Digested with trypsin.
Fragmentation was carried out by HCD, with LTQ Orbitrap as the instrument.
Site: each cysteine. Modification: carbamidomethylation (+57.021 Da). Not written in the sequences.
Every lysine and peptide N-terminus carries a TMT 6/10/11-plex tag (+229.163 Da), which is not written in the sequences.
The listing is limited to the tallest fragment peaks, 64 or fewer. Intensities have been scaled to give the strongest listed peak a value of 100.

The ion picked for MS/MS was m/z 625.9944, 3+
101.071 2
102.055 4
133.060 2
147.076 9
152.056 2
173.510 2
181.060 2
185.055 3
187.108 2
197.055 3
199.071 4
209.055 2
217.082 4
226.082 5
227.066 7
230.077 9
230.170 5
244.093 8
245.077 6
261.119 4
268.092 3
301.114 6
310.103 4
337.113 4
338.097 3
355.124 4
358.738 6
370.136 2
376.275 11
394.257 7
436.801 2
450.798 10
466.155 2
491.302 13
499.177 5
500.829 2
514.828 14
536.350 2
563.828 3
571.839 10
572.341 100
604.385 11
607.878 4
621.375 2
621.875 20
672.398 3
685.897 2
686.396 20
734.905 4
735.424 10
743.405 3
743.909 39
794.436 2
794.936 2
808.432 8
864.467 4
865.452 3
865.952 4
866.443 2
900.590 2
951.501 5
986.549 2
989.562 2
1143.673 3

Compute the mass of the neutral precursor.
The value is 1874.961 Da, the product of (m/z − 1.00728) and 3.

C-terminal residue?
Q, that is, glutamine.

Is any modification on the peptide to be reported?
No modifications to list.

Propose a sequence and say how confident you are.
KEALQDVEDENQ
Estimated confidence: confident, 99%

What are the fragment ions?
101.071 Q immonium, 102.055 E immonium, 147.076 y1+, 217.082 internal ED-CO, 227.066 internal ED-H2O, 230.170 whole tag, 244.093 y2-NH3+, 245.077 internal ED, 261.119 y2+, 358.738 b2++, 394.257 b3++, 450.798 b4++, 514.828 b5++, 563.828 b6-NH3++, 572.341 b6++, 621.875 b7++, 686.396 b8++, 734.905 b9-H2O++, 743.909 b9++, 808.432 b10++, 865.452 b11++, 865.952 b11++ 13C, 900.590 b4+, 1143.673 b6+

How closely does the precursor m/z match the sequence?
The calculated value is m/z 625.9949, and the resulting error is -0.7 ppm.

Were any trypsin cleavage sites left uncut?
1, C-terminal to K1.

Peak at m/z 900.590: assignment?
The signal at m/z 900.590 corresponds to b4+, namely the first 4 residues (KEAL), charge 1+.